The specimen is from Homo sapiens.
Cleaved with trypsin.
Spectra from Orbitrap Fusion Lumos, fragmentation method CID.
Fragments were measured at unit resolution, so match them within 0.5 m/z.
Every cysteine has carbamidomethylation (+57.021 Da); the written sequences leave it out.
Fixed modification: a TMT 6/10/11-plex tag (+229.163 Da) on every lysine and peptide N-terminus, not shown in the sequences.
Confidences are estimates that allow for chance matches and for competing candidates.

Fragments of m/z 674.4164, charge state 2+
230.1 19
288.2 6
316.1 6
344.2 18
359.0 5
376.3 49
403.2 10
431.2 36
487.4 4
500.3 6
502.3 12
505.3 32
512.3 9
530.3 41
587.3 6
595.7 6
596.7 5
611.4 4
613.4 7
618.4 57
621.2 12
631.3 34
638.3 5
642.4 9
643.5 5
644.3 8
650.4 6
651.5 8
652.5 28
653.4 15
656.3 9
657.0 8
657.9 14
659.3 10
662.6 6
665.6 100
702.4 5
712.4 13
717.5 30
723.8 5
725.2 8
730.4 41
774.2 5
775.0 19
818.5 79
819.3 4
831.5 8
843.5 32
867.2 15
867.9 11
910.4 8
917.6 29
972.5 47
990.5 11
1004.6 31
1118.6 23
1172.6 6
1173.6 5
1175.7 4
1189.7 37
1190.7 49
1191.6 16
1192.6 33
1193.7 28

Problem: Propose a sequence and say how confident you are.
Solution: NSVTVLEK [0.99]

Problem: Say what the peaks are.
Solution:
| m/z | ion |
|---|---|
| 376.3 | y1 |
| 505.3 | y2 |
| 618.4 | y3 |
| 717.5 | y4 |
| 818.5 | y5 |
| 917.6 | y6 |
| 1004.6 | y7 |
| 344.2 | b1 |
| 431.2 | b2 |
| 530.3 | b3 |
| 631.3 | b4 |
| 730.4 | b5 |
| 843.5 | b6 |
| 972.5 | b7 |
| 487.4 | y2-H2O |
| 512.3 | b3-H2O |
| 613.4 | b4-H2O |
| 712.4 | b5-H2O |
| 316.1 | a1 |
| 403.2 | a2 |
| 502.3 | a3 |
| 702.4 | a5 |
| 665.6 | parent-H2O++ |
| 819.3 | y5 M+1 |